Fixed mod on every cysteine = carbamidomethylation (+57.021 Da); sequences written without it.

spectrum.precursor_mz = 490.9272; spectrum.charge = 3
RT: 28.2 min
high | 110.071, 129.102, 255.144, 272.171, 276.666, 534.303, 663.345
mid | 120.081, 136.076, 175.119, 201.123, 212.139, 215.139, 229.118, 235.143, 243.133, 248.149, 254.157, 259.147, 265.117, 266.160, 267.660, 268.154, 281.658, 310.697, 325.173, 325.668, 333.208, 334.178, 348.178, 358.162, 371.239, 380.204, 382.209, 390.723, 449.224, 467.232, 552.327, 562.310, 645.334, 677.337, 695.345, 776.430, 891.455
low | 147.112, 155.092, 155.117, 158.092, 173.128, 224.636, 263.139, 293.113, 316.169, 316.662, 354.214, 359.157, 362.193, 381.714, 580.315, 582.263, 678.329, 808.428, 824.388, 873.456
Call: HKNSIDLEYVPR (confident, 99%)
Elemental formula: C65H103N19O20
Theoretical neutral mass: 1469.7627 Da
Precursor mass error: -2.0 ppm
Bond coverage: 10 of 11
Neutral mass: 1469.760 Da
Marked peaks:
110.071  imm. H
136.076  imm. Y
158.092  y1-NH3+
173.128  int. SI-CO
175.119  y1+
201.123  int. SI
215.139  int. LE-CO
229.118  int. ID
235.143  int. YV-CO
243.133  int. LE
248.149  b2-H2O+
255.144  y2-NH3+
263.139  int. YV
265.117  int. EY-CO
266.160  b2+
272.171  y2+
281.658  b5-H2O++
293.113  int. EY
348.178  b6++
354.214  y3-NH3+
358.162  int. DLE
362.193  b3-H2O+
371.239  y3+
380.204  b3+
449.224  b4-H2O+
467.232  b4+
534.303  y4+
552.327  a5+
562.310  b5-H2O+
580.315  b5+
645.334  y5-H2O+
663.345  y5+
677.337  b6-H2O+
678.329  b6-NH3+
695.345  b6+
776.430  y6+
808.428  b7+
873.456  y7-H2O+
891.455  y7+

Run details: Experimental condition: run type: standard. Dissociation method: HCD. The sample consists of synthetic peptides.